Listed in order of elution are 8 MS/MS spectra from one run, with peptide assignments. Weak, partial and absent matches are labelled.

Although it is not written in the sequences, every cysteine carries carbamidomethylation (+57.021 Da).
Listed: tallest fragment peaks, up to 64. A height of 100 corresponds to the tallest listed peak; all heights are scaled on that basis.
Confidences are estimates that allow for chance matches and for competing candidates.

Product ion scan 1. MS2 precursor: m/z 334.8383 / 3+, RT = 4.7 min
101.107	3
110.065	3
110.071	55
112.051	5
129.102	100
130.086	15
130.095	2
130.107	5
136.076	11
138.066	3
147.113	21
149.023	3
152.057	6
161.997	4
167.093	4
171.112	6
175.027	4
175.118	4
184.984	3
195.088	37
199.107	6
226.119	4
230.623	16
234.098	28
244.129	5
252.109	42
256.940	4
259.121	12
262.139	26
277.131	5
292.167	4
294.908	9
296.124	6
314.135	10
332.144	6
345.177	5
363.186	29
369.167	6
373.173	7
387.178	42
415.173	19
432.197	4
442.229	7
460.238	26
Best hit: HGGYKPTDK - very high, 99%
Matched intensity: 85%
Backbone bonds with an ion: 7 of 8
Organism: Mus musculus
Precursor neutral mass: 1001.493 Da
Labelled peaks: 129.102 (y1-H2O); 110.071 (Imm-H); 387.178 (a4); 252.109 (b3); 195.088 (b2); 363.186 (y3); 234.098 (b3-H2O); 460.238 (y4); 262.139 (y2); 147.113 (y1); 415.173 (b4); 230.623 (y4 2+); 130.086 (y1-NH3); 136.076 (Imm-Y); 314.135 (internal PTD); 442.229 (y4-H2O); 171.112 (internal PT-CO); 296.124 (internal PTD-H2O); 199.107 (internal PT); 345.177 (y3-H2O); 244.129 (y2-H2O); 130.107 (y1-H2O M+1); 292.167 (internal YK); 167.093 (a2); 101.107 (Imm-K)

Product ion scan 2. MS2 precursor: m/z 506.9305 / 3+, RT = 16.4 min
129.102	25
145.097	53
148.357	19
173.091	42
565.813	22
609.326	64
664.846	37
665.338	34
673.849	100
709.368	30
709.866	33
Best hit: TAESVEDK[GG]KAAQK - low, 45%; alternatively TAESVEDKK[GG]AAQK - low, 40%
Organism: Mus musculus
Precursor neutral mass: 1517.770 Da
Labelled peaks under the best match: 673.849 (y11 2+); 609.326 (y10 2+); 145.097 (a2); 173.091 (b2); 664.846 (y11-H2O 2+); 665.338 (y11-NH3 2+); 709.866 (y12 2+ M+1); 709.368 (y12 2+); 129.102 (y1-H2O); 565.813 (y9 2+)

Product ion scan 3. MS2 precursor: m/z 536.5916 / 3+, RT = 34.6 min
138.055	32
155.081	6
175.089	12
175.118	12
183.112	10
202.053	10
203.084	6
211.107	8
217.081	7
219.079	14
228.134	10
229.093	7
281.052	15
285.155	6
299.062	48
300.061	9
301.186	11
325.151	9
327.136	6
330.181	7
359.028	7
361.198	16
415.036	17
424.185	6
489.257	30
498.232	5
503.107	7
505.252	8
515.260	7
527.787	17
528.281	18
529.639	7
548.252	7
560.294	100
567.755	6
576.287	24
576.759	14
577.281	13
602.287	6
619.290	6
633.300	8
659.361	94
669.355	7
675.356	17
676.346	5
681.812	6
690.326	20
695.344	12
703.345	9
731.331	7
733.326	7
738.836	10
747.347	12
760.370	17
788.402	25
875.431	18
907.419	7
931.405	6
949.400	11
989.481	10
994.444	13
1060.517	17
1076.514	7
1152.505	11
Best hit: AM[Oxidation]SK[GG]ANSEVAQWR - very high, 99%
Matched intensity: 45%
Backbone bonds with an ion: 10 of 12
Precursor neutral mass: 1606.753 Da
Labelled peaks: 560.294 (y4); 659.361 (y5); 489.257 (y3); 788.402 (y6); 875.431 (y7); 1060.517 (y9); 361.198 (y2); 219.079 (b2); 695.344 (y11 2+); 175.118 (y1); 949.400 (b8); 989.481 (y8); 548.252 (b4); 733.326 (b6); 217.081 (internal SE); 515.260 (precursor-CH4SO 3+); 330.181 (y5 2+); 931.405 (b8-H2O); 155.081 (b2-CH4SO); 619.290 (b5)

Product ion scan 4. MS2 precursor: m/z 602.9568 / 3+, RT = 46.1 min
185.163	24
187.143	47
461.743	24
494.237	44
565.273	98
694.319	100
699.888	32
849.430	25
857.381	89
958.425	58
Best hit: DKGKFCLTYEASMTR - high, 90%
Matched intensity: 76%
Backbone bonds with an ion: 5 of 14
Organism: Mus musculus
Precursor neutral mass: 1805.849 Da
Labelled peaks: 694.319 (y6); 565.273 (y5); 857.381 (y7); 958.425 (y8); 494.237 (y4); 849.430 (b7)

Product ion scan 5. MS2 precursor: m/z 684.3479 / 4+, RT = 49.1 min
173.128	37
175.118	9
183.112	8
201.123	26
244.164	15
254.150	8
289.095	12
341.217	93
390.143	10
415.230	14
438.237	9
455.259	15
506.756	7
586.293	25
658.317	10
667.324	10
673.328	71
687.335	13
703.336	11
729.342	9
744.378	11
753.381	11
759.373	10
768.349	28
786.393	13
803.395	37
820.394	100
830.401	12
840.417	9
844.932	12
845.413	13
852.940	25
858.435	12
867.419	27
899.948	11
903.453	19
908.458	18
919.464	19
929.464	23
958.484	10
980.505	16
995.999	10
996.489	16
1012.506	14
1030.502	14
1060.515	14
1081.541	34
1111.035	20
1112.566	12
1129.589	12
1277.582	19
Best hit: VTAK[GG]TEGGATVTVKDDQVFSMNPPK - very high, 99%
Matched intensity: 75%
Backbone bonds with an ion: 17 of 24
Organism: Mus musculus
Precursor neutral mass: 2733.362 Da
Labelled peaks: 820.394 (y7); 341.217 (y3); 673.328 (y6); 803.395 (y14 2+); 173.128 (a2); 201.123 (b2); 852.940 (y15 2+); 586.293 (y5); 929.464 (b9); 1111.035 (y21 2+); 919.464 (y8); 1277.582 (y11); 903.453 (y16 2+); 908.458 (b17 2+); 244.164 (y2); 455.259 (y4); 415.230 (internal TAK[GG]); 1060.515 (y20 2+); 1012.506 (b10-H2O); 1030.502 (b10); 845.413 (y23 3+); 858.435 (b8); 1112.566 (b11-NH3); 1129.589 (b11); 703.336 (y12 2+); 744.378 (b6); 899.948 (b17-NH3 2+); 958.484 (y18-H2O 2+); 995.999 (y19 2+); 438.237 (y4-NH3); 840.417 (b8-H2O); 254.150 (b3-H2O); 183.112 (b2-H2O); 506.756 (b10-H2O 2+)

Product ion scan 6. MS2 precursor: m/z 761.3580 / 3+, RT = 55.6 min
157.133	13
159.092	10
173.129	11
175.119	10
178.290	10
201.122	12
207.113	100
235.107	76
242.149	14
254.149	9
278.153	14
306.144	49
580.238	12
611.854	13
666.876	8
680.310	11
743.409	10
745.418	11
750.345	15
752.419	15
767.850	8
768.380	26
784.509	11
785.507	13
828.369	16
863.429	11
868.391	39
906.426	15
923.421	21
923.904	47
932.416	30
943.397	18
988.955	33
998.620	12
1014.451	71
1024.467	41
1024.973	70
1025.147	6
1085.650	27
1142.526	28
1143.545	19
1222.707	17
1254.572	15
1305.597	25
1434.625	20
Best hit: AYALQSDVEYKADYNSWMK - high, 90%
Matched intensity: 61%
Backbone bonds with an ion: 10 of 18
Organism: Mus musculus
Precursor neutral mass: 2281.052 Da
Labelled peaks: 207.113 (a2); 235.107 (b2); 1024.973 (y17 2+ M+1); 306.144 (b3); 923.904 (y15-NH3 2+); 1024.467 (y17 2+); 868.391 (y14 2+); 988.955 (y16 2+); 932.416 (y15 2+); 1142.526 (y9); 1305.597 (y10); 923.421 (y15-H2O 2+); 1434.625 (y11); 943.397 (y7); 828.369 (y6); 278.153 (y2); 242.149 (internal LQ); 159.092 (Imm-W)

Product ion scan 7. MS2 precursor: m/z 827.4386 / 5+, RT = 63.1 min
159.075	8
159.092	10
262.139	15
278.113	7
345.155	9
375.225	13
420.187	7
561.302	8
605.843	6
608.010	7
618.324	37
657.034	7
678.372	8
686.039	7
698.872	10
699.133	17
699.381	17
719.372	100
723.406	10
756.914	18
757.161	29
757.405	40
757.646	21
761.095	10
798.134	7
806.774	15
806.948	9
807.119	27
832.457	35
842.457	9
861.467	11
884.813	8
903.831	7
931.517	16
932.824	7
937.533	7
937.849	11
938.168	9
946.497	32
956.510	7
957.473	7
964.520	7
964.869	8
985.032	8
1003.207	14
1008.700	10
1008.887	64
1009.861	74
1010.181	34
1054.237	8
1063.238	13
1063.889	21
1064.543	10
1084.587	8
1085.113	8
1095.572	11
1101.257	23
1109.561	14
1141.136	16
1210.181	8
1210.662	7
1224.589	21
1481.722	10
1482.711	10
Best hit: SANFQKPKVVKGKAEAHFSLIHYAGTVDYNITGWLDK - high, 90%
Matched intensity: 49%
Backbone bonds with an ion: 17 of 36
Organism: Mus musculus
Precursor neutral mass: 4132.157 Da
Labelled peaks: 719.372 (y6); 1008.887 (b28 3+); 618.324 (y5); 832.457 (y7); 946.497 (y8); 1101.257 (b30 3+); 1224.589 (y10); 1141.136 (b21 2+); 806.774 (b22 3+); 262.139 (y2); 1109.561 (y9); 375.225 (y3); 1063.238 (b29 3+); 159.092 (Imm-W); 761.095 (b21 3+); 723.406 (b20 3+); 1481.722 (y13); 806.948 (b15 2+); 345.155 (internal TGW); 884.813 (b24 3+); 561.302 (y4); 1084.587 (b20 2+); 159.075 (b2); 278.113 (internal YN); 903.831 (b25 3+); 420.187 (b4); 605.843 (b11-NH3 2+)

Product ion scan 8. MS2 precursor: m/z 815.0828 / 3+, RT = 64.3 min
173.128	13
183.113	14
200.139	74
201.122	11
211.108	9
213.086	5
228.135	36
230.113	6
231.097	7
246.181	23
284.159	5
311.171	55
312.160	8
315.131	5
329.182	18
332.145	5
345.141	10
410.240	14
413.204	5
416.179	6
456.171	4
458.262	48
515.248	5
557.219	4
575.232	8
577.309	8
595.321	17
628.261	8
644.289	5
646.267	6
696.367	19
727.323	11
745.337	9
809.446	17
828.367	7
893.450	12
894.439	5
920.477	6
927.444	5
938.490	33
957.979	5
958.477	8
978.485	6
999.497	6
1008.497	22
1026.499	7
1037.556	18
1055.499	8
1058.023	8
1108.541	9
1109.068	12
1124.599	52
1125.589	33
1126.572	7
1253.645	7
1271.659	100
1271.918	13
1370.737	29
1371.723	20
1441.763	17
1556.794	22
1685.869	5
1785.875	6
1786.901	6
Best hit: NLTVTETQDAVFSVELTHPDVK - very high, 99%
Matched intensity: 80%
Backbone bonds with an ion: 17 of 21
Organism: Mus musculus
Precursor neutral mass: 2442.227 Da
Labelled peaks: 1271.659 (y11); 200.139 (a2); 311.171 (b3-H2O); 1124.599 (y10); 458.262 (y4); 228.135 (b2); 938.490 (y8); 1370.737 (y12); 246.181 (y2); 1556.794 (y14); 1008.497 (y18 2+); 696.367 (y6); 1037.556 (y9); 329.182 (b3); 1441.763 (y13); 595.321 (y5); 809.446 (y7); 410.240 (b4-H2O); 183.113 (internal TV-H2O); 173.128 (internal TV-CO); 893.450 (y16 2+); 201.122 (internal TV); 345.141 (internal TQD); 211.108 (b2-NH3); 1108.541 (y20 2+); 958.477 (y17 2+ M+1); 312.160 (b3-NH3); 1055.499 (b10-H2O); 577.309 (y5-H2O); 1058.023 (y19 2+); 1253.645 (y11-H2O); 231.097 (internal TE); 1785.875 (y16); 920.477 (y8-H2O); 230.113 (internal TQ); 416.179 (internal TQDA); 999.497 (y18-H2O 2+); 957.979 (y17 2+); 315.131 (internal QDA); 332.145 (internal TET); 213.086 (internal PD)

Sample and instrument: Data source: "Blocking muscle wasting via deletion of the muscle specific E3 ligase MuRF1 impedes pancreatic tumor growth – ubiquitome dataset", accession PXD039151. The sample is from Mus musculus. Sample details: material: tibialis anterior muscle (pooled); extract: diGly (K-ε-GG) ubiquitin remnant peptide enrichment. The proteins had been digested by trypsin. Tandem mass spectra were obtained on Orbitrap Fusion Lumos by means of HCD fragmentation.